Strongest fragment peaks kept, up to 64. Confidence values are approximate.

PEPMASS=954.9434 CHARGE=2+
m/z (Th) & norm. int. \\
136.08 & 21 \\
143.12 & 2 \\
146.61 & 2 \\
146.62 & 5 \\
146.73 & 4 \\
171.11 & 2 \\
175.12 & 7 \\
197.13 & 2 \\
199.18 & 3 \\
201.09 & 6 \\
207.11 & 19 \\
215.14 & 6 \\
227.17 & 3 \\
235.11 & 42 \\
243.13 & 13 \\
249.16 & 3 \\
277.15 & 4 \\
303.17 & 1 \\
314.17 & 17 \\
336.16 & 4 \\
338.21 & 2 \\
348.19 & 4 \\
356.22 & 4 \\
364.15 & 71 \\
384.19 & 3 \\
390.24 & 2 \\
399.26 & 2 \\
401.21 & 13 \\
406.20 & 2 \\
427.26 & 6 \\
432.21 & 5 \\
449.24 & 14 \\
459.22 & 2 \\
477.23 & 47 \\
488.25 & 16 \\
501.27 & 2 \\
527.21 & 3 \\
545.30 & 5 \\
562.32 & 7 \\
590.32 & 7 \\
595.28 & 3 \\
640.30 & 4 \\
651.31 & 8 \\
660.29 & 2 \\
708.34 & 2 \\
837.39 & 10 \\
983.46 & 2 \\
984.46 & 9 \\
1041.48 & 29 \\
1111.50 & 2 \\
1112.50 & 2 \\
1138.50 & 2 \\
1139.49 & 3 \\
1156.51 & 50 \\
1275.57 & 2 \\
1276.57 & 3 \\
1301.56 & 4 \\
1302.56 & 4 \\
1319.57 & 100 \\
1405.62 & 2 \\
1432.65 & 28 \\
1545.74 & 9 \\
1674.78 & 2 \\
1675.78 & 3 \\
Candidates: {"YAELIYN(deam)GFWYSPER": 0.99}
Modified residues: deamidation on N7; Monoisotopic mass: 1907.8730 Da; Precursor error: -0.4 ppm; Explained intensity: 91%; Bond coverage: 12 of 14; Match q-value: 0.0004; Species: Paracoccus denitrificans; Neutral mass: 1907.872 Da; Order not fixed by the main ion series: Y1-A2, P13-E14
Assigned peaks:
* 175.12 = y(1)
* 401.21 = y(3)
* 488.25 = y(4)
* 651.31 = y(5)
* 837.39 = y(6)
* 984.46 = y(7)
* 1041.48 = y(8)
* 1156.51 = y(9)
* 1319.57 = y(10)
* 660.29 = y(10)++
* 1432.65 = y(11)
* 1545.74 = y(12)
* 1674.78 = y(13)
* 235.11 = b(2)
* 364.15 = b(3)
* 477.23 = b(4)
* 590.32 = b(5)
* 384.19 = y(3)-NH3
* 1138.50 = y(9)-H2O
* 1139.49 = y(9)-NH3
* 1301.56 = y(10)-H2O
* 459.22 = b(4)-H2O
* 207.11 = a(2)
* 336.16 = a(3)
* 449.24 = a(4)
* 562.32 = a(5)
* 199.18 = int. LI-CO
* 201.09 = int. AE
* 215.14 = int. EL-CO
* 227.17 = int. LI
* 243.13 = int. EL
* 249.16 = int. IY-CO
* 277.15 = int. IY
* 314.17 = int. AEL
* 338.21 = int. ELI-H2O
* 356.22 = int. ELI
* 390.24 = int. LIY
* 427.26 = int. AELI
* 136.08 = Imm-Y
* 1302.56 = y(10)-H2O isotope
* 1675.78 = y(13) isotope

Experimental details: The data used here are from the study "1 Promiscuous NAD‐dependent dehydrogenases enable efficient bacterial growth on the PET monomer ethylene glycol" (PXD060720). In terms of species, the sample is from Paracoccus denitrificans SD1. Sample details: material: cells. Digestion of the proteins employed trypsin. Spectra were recorded on Orbitrap Exploris 480 using HCD fragmentation.